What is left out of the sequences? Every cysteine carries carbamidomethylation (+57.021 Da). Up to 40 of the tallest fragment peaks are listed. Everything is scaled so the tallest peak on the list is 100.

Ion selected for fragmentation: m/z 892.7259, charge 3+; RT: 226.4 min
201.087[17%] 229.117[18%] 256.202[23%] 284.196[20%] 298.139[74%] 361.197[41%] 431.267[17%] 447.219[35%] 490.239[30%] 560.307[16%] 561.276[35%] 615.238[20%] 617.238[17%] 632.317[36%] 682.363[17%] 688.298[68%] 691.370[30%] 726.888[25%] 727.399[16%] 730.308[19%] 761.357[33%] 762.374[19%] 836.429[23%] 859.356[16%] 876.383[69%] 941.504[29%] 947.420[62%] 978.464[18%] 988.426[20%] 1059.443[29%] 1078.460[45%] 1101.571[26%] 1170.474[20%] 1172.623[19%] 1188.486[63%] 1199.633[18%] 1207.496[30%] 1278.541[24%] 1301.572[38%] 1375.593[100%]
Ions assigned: 361.197 y2, 490.239 y3, 561.276 y4, 632.317 y5, 761.357 y6, 876.383 y7, 947.420 y8, 1078.460 y9, 1207.496 y10, 1278.541 y11, 1375.593 y12, 688.298 y12^2, 617.238 b6, 1059.443 b10, 1188.486 b11, 1301.572 b12, 1170.474 b11-H2O, 201.087 internal-EA, 229.117 internal-DL, 298.139 internal-PAE
ID: N(deam)DLGTDIEEAEIPAEMADEAAEWR
Reliability: very likely
Modified residues: deamidation on N1; Molecular formula: C112H170N28O46S; Precursor mass error: +0.5 ppm; Share of listed intensity explained: 67%; Backbone bonds with an ion: 14 of 23; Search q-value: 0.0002; Precursor neutral mass: 2675.156 Da

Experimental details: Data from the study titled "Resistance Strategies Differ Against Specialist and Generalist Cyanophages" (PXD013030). Recorded for this sample: organism: Synechococcus; treatment: cyanophage infection. The proteins were cleaved with trypsin. How were the spectra acquired? On Q Exactive, using HCD.